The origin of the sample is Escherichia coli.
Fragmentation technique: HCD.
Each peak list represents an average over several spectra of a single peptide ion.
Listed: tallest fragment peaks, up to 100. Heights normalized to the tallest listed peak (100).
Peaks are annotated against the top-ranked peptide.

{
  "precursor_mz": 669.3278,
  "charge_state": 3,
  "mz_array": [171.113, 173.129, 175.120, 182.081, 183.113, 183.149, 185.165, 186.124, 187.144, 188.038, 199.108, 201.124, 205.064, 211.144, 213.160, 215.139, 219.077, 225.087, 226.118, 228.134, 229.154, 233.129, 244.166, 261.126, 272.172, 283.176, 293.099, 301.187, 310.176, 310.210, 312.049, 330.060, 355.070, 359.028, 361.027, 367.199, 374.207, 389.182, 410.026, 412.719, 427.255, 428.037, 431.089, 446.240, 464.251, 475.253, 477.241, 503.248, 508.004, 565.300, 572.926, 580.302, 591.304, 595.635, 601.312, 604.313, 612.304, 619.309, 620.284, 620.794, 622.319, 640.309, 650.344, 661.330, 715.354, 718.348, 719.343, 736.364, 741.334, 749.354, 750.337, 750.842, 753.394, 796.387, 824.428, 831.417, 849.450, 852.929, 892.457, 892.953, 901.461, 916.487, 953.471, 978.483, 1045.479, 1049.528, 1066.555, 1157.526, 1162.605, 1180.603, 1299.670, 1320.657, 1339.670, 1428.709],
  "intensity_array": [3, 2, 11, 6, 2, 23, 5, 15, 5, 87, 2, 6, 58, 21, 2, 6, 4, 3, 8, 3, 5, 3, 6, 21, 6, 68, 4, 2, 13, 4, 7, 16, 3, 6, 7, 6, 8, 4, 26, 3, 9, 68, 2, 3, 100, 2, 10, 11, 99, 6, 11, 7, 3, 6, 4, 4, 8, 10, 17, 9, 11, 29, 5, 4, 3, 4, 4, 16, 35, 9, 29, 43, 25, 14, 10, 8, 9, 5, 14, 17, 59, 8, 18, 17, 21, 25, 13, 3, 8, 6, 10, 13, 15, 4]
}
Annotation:
mz,ion
182.081,y1 +Y
310.176,y2 +K
367.199,y3 +G
464.251,y4 +P
565.300,y5 +T
622.319,y6 +G
736.364,y7 +N
849.450,y8 +L
978.483,y9 +E
1049.528,y10 +A
1162.605,y11 +I
1299.670,y12 +H
650.344,y12 2+
1428.709,y13 +E
796.387,y14 2+ +Y
852.929,y15 2+ +L
901.461,y16 2+ +P
601.312,y16 3+
205.064,b2 +GM[+15.9949]
1157.526,b10
446.240,y4-H2O
604.313,y6-H2O
718.348,y7-H2O
719.343,y7-NH3
892.457,y16-H2O 2+
892.953,y16-NH3 2+
1320.657,b12-CH4SO
283.176,int(PGK)
374.207,int(PLY)
427.255,int(IAEL)
503.248,int(PLYE)
640.309,int(PLYEH)
753.394,int(PLYEHI)
What it could be: {"GM[+15.9949]PLYEHIAELNGTPGKY": 0.99}
Modifications: oxidation on M2
Elemental formula: C90H136N22O28S
Calculated monoisotopic mass: 2004.9615 Da
Share of listed intensity explained: 42%
Backbone bonds with an ion: 16 of 17
Protein match: Enolase (eno, P0A6P9)
Residues: 127-144
Protein's organism: Escherichia coli
Stretches of unproven order: G1-M2